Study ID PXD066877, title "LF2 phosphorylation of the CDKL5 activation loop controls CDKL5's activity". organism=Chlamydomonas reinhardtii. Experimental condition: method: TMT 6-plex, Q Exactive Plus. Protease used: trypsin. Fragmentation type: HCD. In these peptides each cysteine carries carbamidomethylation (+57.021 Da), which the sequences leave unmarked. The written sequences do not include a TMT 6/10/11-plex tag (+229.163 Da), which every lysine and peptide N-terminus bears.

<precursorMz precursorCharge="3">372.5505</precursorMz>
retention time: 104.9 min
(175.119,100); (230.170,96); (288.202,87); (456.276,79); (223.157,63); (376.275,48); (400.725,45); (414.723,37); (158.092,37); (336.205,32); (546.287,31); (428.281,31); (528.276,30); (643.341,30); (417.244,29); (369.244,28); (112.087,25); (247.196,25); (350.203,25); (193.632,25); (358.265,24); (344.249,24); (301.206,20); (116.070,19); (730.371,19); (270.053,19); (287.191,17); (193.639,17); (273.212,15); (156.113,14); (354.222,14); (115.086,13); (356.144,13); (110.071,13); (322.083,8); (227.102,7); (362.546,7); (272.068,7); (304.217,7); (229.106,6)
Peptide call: RSPEELR (confidence 0.99)
Modified residues: only the fixed ones
Elemental formula: C44[13C]4H83N14[15N]O15
Monoisotopic mass: 1114.6298 Da
Share of listed intensity explained: 56%
Backbone bonds with an ion: 6 of 6
From protein: Intraflagellar transport protein 74 (IFT74, Q6RCE1)
Location: 342-348
Organism: Chlamydomonas reinhardtii
Assignments:
175.119 y(1)
288.202 y(2)
417.244 y(3)
546.287 y(4)
643.341 y(5)
730.371 y(6)
193.639 b(1)(2+)
350.203 b(4)(2+)
414.723 b(5)(2+)
158.092 y(1)-NH3
528.276 y(4)-H2O
456.276 b(2)-NH3
227.102 int. PE
356.144 int. PEE
112.087 immonium R-NH3
230.170 cleaved tag